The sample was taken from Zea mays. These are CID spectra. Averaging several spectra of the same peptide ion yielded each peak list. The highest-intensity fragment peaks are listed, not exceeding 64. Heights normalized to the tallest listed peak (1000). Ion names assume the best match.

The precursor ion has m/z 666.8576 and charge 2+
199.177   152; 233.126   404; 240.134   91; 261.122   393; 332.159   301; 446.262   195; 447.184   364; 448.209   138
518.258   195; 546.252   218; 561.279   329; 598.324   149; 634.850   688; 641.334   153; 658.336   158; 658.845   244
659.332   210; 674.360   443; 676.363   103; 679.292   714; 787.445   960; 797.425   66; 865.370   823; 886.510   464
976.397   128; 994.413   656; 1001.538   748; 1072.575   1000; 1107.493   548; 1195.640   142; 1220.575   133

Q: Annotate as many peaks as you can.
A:
561.279  y5
674.360  y6 +L
787.445  y7 +L
886.510  y8 +V
1001.538  y9 +D
1072.575  y10 +A
261.122  b2 +M[Oxidation]I
332.159  b3 +A
447.184  b4 +D
546.252  b5 +V
659.332  b6 +L
233.126  a2
518.258  a5
634.850  precursor-CH4SO++
658.336  precursor-NH3++
658.845  precursor-NH3++ M+1

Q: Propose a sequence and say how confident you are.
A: M[Oxidation]IADVLLDDALK
Est. probability: 99%

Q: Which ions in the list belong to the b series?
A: b2, b3, b4, b5 and b6.

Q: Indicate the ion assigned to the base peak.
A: m/z 1072.575, ion y10, the last 10 residues (ADVLLDDALK), charge 1+.

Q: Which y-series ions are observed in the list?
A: y5, y6, y7, y8, y9 and y10.